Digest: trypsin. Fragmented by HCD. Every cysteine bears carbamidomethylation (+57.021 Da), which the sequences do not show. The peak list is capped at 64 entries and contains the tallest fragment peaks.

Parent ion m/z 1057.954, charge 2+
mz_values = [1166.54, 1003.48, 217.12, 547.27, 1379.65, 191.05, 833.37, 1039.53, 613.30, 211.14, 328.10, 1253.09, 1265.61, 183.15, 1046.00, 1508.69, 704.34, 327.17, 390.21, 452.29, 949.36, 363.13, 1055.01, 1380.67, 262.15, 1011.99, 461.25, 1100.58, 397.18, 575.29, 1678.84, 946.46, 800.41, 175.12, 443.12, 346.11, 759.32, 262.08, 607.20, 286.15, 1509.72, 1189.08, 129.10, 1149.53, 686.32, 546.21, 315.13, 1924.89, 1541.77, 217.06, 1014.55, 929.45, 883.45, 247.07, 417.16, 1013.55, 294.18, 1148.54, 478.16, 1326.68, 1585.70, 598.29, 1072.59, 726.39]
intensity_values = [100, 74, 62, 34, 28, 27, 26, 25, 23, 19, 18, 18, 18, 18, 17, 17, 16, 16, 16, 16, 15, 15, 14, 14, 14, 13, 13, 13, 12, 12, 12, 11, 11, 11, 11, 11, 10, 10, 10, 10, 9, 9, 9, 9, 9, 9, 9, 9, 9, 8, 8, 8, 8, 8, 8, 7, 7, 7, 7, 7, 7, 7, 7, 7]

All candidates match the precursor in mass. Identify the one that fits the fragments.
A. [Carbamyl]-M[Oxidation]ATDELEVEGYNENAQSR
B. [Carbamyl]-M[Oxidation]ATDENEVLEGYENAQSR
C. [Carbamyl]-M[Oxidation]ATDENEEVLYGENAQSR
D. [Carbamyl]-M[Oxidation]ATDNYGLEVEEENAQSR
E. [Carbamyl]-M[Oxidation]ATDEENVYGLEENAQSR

The answer is E, [Carbamyl]-M[Oxidation]ATDEENVYGLEENAQSR. Ion types: b and y; matched: 13 for A, 16 for B, 14 for C, 12 for D and 19 for E.

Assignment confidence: 99%
Explained peaks:
1166.54 → y10
1003.48 → y9
1379.65 → y12
191.05 → b1
833.37 → y7
1265.61 → y11
1508.69 → y13
704.34 → y6
390.21 → y3
949.36 → b8
363.13 → b3
262.15 → y2
461.25 → y4
575.29 → y5
946.46 → y8
175.12 → y1
262.08 → b2
607.20 → b5
1149.53 → y10-NH3
686.32 → y6-H2O
315.13 → int ENA
417.16 → int ATDE
1148.54 → y10-H2O
478.16 → b4